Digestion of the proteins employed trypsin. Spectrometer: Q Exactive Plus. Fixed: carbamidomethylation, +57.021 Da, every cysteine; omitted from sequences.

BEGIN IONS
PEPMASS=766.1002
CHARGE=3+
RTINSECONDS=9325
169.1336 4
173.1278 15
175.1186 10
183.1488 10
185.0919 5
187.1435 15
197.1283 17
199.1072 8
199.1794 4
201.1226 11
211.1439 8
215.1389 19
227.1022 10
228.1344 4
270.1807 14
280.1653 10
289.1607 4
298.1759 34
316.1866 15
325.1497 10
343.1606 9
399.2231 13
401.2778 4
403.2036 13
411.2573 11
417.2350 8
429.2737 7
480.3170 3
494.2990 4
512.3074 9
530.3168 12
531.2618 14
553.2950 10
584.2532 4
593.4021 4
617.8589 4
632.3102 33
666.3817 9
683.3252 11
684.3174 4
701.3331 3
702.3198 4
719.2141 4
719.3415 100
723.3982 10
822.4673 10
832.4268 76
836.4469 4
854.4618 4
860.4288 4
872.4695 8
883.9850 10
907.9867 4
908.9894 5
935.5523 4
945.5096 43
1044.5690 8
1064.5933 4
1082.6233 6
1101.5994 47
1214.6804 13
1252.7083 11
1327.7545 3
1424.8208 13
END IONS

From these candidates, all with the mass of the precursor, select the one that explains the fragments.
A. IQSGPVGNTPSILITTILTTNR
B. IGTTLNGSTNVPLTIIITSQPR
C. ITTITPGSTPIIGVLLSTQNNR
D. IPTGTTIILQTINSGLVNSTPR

It is C, ITTITPGSTPIIGVLLSTQNNR.

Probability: 0.99
What each peak is: y1 at 175.12; y2 at 289.16; y3 at 403.20; y4 at 531.26; y5 at 632.31; y6 at 719.34; y7 at 832.43; y8 at 945.51; y9 at 1044.57; y10 at 1101.60; y11 at 1214.68; y12 at 1327.75; y13 at 1424.82; y17++ at 883.99; b2 at 215.14; b3 at 316.19; b4 at 429.27; b5 at 530.32; b9 at 872.47; b13 at 1252.71; y6-H2O at 701.33; y6-NH3 at 702.32; b2-H2O at 197.13; b3-H2O at 298.18; b4-H2O at 411.26; b5-H2O at 512.31; b7-H2O at 666.38; b9-H2O at 854.46; b11-H2O at 1064.59; a2 at 187.14; a4 at 401.28; int LS-CO at 173.13; int PI-CO at 183.15; int TP at 199.11; int LS at 201.12; int PI at 211.14; int IGV at 270.18; int TPGS at 343.16; int STPI at 399.22; int TTIT at 417.24; int PIIGV at 480.32; int PGSTPI at 553.30; int PIIGVL at 593.40